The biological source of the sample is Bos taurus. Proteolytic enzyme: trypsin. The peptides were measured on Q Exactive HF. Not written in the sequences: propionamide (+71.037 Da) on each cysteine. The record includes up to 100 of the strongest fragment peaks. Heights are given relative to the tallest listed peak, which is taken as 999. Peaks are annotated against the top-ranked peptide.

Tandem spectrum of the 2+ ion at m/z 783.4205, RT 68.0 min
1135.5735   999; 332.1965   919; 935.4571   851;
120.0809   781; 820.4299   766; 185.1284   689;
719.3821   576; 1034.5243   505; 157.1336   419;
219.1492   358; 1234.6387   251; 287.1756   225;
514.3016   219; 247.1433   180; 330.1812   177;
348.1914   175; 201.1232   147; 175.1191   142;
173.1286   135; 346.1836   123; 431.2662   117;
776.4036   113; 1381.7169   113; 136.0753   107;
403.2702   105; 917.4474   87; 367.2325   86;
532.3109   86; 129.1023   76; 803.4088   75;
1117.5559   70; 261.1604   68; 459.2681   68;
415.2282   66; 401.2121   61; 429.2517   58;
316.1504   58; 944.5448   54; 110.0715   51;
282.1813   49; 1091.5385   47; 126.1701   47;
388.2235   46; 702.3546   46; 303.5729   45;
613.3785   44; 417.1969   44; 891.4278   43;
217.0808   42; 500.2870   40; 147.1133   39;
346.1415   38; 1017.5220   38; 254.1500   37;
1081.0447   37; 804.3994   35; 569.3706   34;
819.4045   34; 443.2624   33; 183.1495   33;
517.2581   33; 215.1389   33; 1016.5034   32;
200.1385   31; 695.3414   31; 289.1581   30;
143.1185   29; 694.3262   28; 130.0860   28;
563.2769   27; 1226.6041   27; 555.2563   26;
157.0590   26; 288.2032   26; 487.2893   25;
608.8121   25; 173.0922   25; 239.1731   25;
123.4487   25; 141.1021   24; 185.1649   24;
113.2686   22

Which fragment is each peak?
175.1191  y(1)
289.1581  y(2)
346.1836  y(3)
459.2681  y(4)
719.3821  y(6)
820.4299  y(7)
935.4571  y(8)
1034.5243  y(9)
1135.5735  y(10)
1234.6387  y(11)
1381.7169  y(12)
185.1284  b(2)
332.1965  b(3)
431.2662  b(4)
532.3109  b(5)
702.3546  y(6)-NH3
803.4088  y(7)-NH3
917.4474  y(8)-H2O
1016.5034  y(9)-H2O
1117.5559  y(10)-H2O
608.8121  y(11)-H2O(2+)
514.3016  b(5)-H2O
157.1336  a(2)
403.2702  a(4)
173.1286  VT-CO internal
201.1232  VT internal
217.0808  DT internal
219.1492  FV-CO internal
247.1433  FV internal
261.1604  IF internal
316.1504  TVD internal
330.1812  FVT-H2O internal
348.1914  FVT internal
417.1969  TVDT internal
120.0809  imm. F
136.0753  imm. Y

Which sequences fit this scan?
AIFVTVDTPYLGNR, 0.99

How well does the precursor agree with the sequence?
The calculated m/z is 783.4197, so the error is +1.0 ppm.